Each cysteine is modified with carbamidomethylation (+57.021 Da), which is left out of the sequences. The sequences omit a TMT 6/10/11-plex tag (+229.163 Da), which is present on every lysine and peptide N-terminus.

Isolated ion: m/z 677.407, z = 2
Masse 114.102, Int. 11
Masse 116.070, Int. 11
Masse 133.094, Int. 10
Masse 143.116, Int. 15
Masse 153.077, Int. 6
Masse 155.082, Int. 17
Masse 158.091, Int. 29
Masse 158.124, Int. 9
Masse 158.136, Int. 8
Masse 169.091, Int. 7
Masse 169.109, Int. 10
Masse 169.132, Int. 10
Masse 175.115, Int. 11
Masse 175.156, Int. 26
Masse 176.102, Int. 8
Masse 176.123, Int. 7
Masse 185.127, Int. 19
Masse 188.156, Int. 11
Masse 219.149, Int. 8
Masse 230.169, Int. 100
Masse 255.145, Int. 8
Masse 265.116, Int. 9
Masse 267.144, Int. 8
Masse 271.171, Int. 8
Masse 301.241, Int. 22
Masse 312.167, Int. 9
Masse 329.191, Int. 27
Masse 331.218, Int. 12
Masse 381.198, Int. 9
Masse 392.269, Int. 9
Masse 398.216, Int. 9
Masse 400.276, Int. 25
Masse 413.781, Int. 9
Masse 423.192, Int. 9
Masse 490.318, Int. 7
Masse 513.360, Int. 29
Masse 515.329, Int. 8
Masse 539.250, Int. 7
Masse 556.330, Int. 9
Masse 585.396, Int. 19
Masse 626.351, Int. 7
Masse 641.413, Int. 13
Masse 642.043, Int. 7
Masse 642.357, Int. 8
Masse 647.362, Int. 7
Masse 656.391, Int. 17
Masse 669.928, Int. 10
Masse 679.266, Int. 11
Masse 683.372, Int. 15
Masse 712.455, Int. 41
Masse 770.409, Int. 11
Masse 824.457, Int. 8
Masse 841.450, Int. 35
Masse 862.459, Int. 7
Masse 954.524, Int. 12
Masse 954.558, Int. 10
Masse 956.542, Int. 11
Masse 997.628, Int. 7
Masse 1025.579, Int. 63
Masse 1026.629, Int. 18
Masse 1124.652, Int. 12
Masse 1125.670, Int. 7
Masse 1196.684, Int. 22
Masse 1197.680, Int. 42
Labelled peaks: 158.091 y_1-NH3, 230.169 intact tag, 255.145 y_2-NH3, 301.241 a_1, 312.167 y_3-NH3, 329.191 y_3, 400.276 b_2, 513.360 b_3, 641.413 b_5, 642.357 y_6, 712.455 b_6, 770.409 y_8, 841.450 y_9, 954.524 y_10, 1025.579 y_11
Top hit: VAIAGALAEGPR
Match confidence: 0.99
Could also be: none
Molecular formula: C57[13C]4H105N16[15N]O17 | Share of listed intensity explained: 44% | Bond coverage: 7 of 11 | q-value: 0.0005 | From protein: ABC transporter domain-containing protein (HaLaN_23897, A0A6A0A0M8) | Neutral mass: 1352.799 Da | Order taken from the database: L7-E9, G10-R12

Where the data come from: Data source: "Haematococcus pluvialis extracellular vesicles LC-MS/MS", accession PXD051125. The study profiles the proteins of extracellular vesicles isolated from the culture medium of the microalga Haematococcus pluvialis at three growth stages (green vegetative motile, green nonmotile, red nonmotile cyst), grown under high light and sodium acetate stress. Two biological replicates per stage were TMT-labelled, pooled, and fractionated by HPLC before LC-MS/MS. Experimental condition: organism: Haematococcus pluvialis; material: extracellular vesicles from culture medium; treatment: high light (350 µmol/m2/s) and sodium acetate (45 mM) stress; extract: exosome protein extraction kit, tryptic peptides; method: TMT labelling, HPLC fractionation, LC-MS/MS. Digested with trypsin.